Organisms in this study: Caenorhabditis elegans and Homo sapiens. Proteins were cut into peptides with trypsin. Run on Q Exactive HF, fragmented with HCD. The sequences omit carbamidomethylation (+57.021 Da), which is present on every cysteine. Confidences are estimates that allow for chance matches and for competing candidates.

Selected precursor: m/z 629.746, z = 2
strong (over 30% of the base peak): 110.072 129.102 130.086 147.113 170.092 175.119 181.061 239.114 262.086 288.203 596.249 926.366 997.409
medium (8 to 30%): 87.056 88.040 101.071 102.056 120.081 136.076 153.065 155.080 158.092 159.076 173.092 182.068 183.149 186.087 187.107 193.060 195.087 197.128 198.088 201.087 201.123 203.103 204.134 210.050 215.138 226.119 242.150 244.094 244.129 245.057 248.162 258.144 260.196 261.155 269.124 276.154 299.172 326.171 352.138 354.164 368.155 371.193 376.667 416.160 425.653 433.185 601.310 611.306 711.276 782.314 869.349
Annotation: nothing assigned
Likeliest peptide: unassigned